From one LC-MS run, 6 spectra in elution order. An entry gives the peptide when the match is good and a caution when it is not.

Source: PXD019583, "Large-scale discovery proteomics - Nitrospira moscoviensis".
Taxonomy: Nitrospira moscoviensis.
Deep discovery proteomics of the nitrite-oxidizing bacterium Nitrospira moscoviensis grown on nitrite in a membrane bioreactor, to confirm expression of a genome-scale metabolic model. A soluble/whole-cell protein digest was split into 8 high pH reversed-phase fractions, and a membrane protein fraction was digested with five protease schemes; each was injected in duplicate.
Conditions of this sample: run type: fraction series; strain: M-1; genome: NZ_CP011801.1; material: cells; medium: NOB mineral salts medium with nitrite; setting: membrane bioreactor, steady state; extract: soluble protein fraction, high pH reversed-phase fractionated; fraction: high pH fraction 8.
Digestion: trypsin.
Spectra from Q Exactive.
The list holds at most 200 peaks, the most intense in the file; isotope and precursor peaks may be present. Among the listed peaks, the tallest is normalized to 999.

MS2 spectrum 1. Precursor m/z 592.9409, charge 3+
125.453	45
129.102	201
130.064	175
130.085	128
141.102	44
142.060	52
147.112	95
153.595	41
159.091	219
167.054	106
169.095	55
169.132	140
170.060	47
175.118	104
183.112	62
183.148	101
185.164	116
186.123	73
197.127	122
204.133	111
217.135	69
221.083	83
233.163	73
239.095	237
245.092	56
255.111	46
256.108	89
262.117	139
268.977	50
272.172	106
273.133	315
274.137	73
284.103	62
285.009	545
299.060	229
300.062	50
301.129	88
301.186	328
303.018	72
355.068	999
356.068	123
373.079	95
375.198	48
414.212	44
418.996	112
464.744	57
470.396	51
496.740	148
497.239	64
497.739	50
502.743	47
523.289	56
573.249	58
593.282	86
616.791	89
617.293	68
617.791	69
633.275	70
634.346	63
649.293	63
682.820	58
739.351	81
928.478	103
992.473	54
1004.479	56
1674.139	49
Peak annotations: {"301.186": "y3", "273.133": "a2", "159.091": "imm. W", "129.102": "y1-H2O", "130.085": "y1-NH3", "204.133": "y2", "147.112": "y1", "616.791": "y11++", "301.129": "b2", "739.351": "y7", "274.137": "a2 iso1", "186.123": "y2-H2O", "617.791": "y11++ iso2", "617.293": "y11++ iso1", "284.103": "b2-NH3", "1004.479": "y9", "502.743": "y9++", "414.212": "b3"}
Interpretation: NWLMPMHQTDSLPGK and a sodium ion in place of a proton (+21.982 Da), position not fixed by the fragments
Posterior probability: 0.90

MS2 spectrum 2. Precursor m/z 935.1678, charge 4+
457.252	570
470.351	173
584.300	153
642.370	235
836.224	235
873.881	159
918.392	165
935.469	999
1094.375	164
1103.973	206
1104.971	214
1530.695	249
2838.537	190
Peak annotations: {"457.252": "y4", "1530.695": "b14", "642.370": "y6", "1103.973": "y21++", "873.881": "y17++"}
Interpretation: LVLFC[Carbamidomethyl]AHGSTSENNPFESALDC[Carbamidomethyl]GAC[Carbamidomethyl]GGNEGKPNAR as its M+1 isotope
Posterior probability: 0.60
Alternative assignments: another sequence or form, 0.40

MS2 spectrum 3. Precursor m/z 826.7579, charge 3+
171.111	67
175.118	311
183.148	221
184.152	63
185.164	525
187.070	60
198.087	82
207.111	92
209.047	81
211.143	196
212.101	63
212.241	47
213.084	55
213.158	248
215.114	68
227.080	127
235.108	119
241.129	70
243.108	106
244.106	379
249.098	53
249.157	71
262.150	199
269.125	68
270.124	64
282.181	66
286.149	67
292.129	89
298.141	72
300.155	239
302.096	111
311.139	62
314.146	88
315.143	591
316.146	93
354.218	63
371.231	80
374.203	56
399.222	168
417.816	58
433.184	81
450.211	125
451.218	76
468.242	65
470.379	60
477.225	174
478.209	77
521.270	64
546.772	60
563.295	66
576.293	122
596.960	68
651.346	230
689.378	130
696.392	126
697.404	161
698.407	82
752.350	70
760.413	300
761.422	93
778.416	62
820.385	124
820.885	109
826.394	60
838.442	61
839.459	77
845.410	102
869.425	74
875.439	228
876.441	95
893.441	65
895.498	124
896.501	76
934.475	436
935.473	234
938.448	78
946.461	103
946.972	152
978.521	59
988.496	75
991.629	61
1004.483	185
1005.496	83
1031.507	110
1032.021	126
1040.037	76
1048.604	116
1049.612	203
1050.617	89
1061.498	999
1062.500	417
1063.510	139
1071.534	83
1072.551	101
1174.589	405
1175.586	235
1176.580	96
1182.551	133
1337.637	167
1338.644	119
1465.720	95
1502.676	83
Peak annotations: {"185.164": "a2", "934.475": "y7", "175.118": "y1", "213.158": "b2", "300.155": "IAD internal", "935.473": "y7 iso1", "651.346": "y5", "262.150": "y2", "399.222": "b4", "1182.551": "y9-NH3", "820.385": "y13++", "1031.507": "y17-NH3++", "820.885": "y13++ iso1", "1071.534": "y8"}
Interpretation: VIADLVLNHTSDQHPWFLESR as its M+1 isotope
Posterior probability: 0.90
PTMs: none
Protein: maltose alpha-D-glucosyltransferase (treS, A0A0K2GH45)
Taxon: Nitrospira moscoviensis

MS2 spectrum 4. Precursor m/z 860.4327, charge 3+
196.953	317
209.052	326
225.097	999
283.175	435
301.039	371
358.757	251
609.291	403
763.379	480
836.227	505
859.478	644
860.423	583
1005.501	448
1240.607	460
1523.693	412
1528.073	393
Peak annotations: {"225.097": "b2", "763.379": "b8", "1240.607": "y10", "1005.501": "b10", "609.291": "y5"}
Interpretation: HSPGGVIDIEYAVQYLQVMHGHK as its M+1 isotope
Posterior probability: 0.60
Alternative assignments: another sequence or form, 0.40

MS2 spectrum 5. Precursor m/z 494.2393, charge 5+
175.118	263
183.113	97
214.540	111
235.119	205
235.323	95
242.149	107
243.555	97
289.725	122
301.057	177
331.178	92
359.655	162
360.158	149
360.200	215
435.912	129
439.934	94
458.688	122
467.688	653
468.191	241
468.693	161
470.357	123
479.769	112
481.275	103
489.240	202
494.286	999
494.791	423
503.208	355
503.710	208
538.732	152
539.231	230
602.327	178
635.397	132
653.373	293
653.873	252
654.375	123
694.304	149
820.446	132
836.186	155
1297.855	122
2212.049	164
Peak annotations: {"467.688": "b8++", "503.208": "b9++", "175.118": "y1", "468.191": "b8++ iso1", "539.231": "b10++ iso1", "360.200": "y3", "503.710": "b9++ iso1", "489.240": "y4", "602.327": "y5", "359.655": "b6++", "468.693": "b8++ iso2", "538.732": "b10++", "694.304": "b13-H2O++", "360.158": "b6++ iso1", "820.446": "y7", "458.688": "b8-H2O++", "242.149": "LQ internal"}
Interpretation: RHDHGDTDAAIDTLQAFLEQGR as its M+1 isotope
Posterior probability: 0.90
PTMs: none
Protein: Uncharacterized protein (NITMOv2_1432, A0A0K2GAE9)
Taxon: Nitrospira moscoviensis

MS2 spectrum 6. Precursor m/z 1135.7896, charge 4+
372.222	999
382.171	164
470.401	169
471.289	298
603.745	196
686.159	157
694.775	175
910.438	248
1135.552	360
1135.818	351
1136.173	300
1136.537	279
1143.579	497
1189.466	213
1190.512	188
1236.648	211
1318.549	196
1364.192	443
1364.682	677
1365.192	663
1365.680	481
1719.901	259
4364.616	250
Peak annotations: {"372.222": "y4", "1364.682": "y25++ iso1", "1365.192": "y25++ iso2", "1143.579": "y21++", "1364.192": "y25++", "471.289": "y5", "1189.466": "b9", "382.171": "SFF internal"}
Interpretation: LQC[Carbamidomethyl]DQHEFMQSFFLPVMNPHYAVVKEDGSFEIKDVPAGK as its M+2 isotope
Posterior probability: 0.50
Alternative assignments: LQC[Carbamidomethyl]DQHEFMQ[Deamidated]SFFLPVMNPHYAVVKEDGSFEIKDVPAGK as its M+1 isotope, 0.10; another sequence or form, 0.40
Either deamidation, or the instrument picked a heavier isotope.